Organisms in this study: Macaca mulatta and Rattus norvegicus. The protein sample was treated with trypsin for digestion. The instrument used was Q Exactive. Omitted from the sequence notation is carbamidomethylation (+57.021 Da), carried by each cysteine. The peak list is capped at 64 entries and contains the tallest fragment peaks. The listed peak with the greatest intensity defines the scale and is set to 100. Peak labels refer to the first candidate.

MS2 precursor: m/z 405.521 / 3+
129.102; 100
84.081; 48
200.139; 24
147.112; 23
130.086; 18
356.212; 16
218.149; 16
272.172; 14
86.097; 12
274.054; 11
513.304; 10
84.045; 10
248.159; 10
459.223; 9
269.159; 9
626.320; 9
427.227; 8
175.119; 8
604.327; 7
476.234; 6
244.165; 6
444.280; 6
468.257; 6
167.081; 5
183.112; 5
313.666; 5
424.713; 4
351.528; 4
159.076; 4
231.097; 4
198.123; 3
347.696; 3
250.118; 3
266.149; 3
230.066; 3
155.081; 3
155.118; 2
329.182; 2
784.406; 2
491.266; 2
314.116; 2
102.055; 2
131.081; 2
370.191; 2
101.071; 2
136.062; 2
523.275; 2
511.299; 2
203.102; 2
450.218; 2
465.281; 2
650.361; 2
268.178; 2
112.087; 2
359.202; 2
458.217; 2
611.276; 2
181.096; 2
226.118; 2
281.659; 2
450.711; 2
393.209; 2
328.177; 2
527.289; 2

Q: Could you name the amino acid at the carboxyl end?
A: The residue is lysine (K).

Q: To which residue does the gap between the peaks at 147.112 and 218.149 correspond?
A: The gap comes to 71.037. The residue that fits is alanine (A), residue mass 71.037.

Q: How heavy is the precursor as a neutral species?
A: Multiplying (m/z − 1.00728) by 3 gives a neutral mass of 1213.541 Da.

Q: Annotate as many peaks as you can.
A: y_1+ +K 147.112, y_2+ +A 218.149, y_4+ +EE 476.234, y_5+ +K 604.327, y_7++ +PM(ox) 424.713, b_2+ +AK 200.139, y_1-H2O+ 129.102, y_1-NH3+ 130.086, y_3-H2O+ 329.182, y_8-H3PO4++ 459.223, y_9-H3PO4++ 523.275, b_2-NH3+ 183.112, b_3-H3PO4+ 269.159, b_8-H3PO4++ 450.218, imm. E-H2O 84.045, imm. K-NH3 84.081, imm. E 102.055

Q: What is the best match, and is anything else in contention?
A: AKS(ph)PM(ox)KEEAK (99%)

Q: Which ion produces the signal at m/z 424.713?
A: Peak at m/z 424.713, assigned y_7++: the last 7 residues (PMKEEAK), charge 2+.

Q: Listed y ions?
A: y1, y2, y4, y5 and y7.

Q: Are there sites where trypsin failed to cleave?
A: The number of missed sites is 2: after K2 and K6.